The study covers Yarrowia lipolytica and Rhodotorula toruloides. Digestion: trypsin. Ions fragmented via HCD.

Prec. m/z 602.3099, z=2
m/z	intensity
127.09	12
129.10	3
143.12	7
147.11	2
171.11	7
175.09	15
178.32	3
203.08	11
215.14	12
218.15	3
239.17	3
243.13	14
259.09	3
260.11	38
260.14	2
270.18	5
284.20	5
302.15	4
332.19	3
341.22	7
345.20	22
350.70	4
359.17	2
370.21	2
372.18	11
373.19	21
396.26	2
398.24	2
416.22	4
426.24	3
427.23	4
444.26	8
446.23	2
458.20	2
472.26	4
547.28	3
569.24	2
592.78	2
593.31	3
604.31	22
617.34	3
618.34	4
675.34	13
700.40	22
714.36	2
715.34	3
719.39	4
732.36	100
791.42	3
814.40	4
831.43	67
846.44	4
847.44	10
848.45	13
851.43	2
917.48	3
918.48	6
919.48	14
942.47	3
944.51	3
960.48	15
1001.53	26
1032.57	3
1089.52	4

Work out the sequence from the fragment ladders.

The precursor appears at m/z 602.3099 with charge 2+; its neutral mass is 1202.605 Da.

Starting from water plus a proton (19.018), the y series reads from the C-terminus:
y1 147.11: +128.09 = K
y2 218.15: +71.04 = A
y3 332.19: +114.04 = N
y4 446.23: +114.04 = N
y5 547.28: +101.05 = T
y6 604.31: +57.03 = G
y7 675.34: +71.03 = A
y8 732.36: +57.02 = G
y9 831.43: +99.07 = V
y10 944.51: +113.08 = L/I
y11 1001.53: +57.02 = G
From: last y ion; to: whole peptide (MH+); difference: 202.08 = possibly A + M, or T + T

b ladder, starting at 1.007 for a proton, read from the N-terminus:
b2 203.08: +202.07 = possibly A + M, or D + S
b3 260.11: +57.03 = G
b4 373.19: +113.08 = L/I
b5 472.26: +99.07 = V

Putting the steps together: (202.07 Da)GLVGAGTNNAK. This is not a full sequence. Mass does not tell L from I, so L stands for either.

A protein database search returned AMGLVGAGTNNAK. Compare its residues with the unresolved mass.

202.07 = AM (calculated 202.078)
The whole peptide comes to 1202.608 Da, against 1202.605 measured.

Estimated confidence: 99%
Fragment matches: y1-H2O (129.10) | internal GL-CO (143.12) | y1 (147.11) | internal GL (171.11) | a2 (175.09) | b2 (203.08) | y2 (218.15) | b3 (260.11) | internal GLV (270.18) | internal MGL (302.15) | y3 (332.19) | internal LVGA (341.22) | a4 (345.20) | b4 (373.19) | y9^2 (416.22) | a5 (444.26) | y4 (446.23) | b5 (472.26) | y5 (547.28) | precursor-H2O^2 (593.31) | y6 (604.31) | y7 (675.34) | y8-H2O (714.36) | y8-NH3 (715.34) | y8 (732.36) | y9-NH3 (814.40) | y9 (831.43) | y10 (944.51) | y11 (1001.53)